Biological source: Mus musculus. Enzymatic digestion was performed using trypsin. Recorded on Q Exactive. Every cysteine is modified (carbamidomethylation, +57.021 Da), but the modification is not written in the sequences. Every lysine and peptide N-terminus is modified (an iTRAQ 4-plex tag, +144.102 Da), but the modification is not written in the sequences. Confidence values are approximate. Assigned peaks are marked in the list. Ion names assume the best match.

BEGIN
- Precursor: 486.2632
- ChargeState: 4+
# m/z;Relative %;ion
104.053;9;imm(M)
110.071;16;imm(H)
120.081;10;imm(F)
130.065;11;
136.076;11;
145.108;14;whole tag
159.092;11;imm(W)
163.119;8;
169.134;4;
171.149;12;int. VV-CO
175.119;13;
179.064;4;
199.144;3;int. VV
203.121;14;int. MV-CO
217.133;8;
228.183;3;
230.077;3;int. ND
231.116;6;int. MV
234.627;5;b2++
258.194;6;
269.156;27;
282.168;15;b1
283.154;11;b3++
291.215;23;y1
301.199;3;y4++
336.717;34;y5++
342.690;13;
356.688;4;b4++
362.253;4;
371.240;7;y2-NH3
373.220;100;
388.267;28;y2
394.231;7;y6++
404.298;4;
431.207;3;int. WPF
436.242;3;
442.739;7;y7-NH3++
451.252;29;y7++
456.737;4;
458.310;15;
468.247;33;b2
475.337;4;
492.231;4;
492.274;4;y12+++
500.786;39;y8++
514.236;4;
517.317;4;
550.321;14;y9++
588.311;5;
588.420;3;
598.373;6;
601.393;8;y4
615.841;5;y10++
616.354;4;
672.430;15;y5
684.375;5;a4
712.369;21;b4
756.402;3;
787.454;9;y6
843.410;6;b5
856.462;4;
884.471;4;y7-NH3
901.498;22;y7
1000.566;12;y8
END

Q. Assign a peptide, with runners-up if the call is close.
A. HWPFMVVNDAGRPK
P(correct): 0.99
Other candidates: none

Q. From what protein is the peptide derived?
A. Heat shock cognate 71 kDa protein (Hspa8, P63017), residues 89 to 102.

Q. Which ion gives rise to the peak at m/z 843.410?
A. The peak at m/z 843.410 is the ion b5, which here means the first 5 residues (HWPFM), charge 1+.